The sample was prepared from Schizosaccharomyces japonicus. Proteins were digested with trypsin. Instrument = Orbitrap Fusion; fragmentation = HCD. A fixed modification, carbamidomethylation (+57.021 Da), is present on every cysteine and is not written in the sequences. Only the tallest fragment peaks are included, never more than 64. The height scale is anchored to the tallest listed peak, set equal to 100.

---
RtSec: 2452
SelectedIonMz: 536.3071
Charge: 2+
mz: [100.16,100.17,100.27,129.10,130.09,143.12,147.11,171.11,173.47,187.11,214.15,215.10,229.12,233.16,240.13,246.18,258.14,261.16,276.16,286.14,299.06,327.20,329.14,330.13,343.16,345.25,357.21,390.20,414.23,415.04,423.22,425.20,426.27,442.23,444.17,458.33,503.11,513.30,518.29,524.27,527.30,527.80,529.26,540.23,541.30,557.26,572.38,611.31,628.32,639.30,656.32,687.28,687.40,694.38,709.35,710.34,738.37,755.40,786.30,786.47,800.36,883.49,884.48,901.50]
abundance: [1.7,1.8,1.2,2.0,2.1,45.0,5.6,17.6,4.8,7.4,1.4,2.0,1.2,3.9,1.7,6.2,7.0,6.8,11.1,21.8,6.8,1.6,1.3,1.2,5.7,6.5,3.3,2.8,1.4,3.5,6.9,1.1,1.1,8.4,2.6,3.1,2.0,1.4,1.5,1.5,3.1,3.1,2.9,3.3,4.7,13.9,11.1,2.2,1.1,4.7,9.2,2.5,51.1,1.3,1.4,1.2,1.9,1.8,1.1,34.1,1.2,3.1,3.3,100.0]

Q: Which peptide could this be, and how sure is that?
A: GLDVDNLVVK
Probability correct: 99%

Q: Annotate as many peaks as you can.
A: 147.11: y1; 246.18: y2; 345.25: y3; 458.33: y4; 572.38: y5; 687.40: y6; 786.47: y7; 901.50: y8; 171.11: b2; 286.14: b3; 129.10: y1-H2O; 130.09: y1-NH3; 883.49: y8-H2O; 709.35: b7-H2O; 143.12: a2; 258.14: a3; 527.30: prec-H2O^2+; 187.11: internal-DV-CO; 215.10: internal-DV; 229.12: internal-LD; 327.20: internal-NLV; 330.13: internal-DVD; 343.16: internal-DNL; 426.27: internal-NLVV; 442.23: internal-VDNL; 444.17: internal-DVDN; 527.80: prec-H2O^2+ 13C

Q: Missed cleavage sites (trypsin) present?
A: None.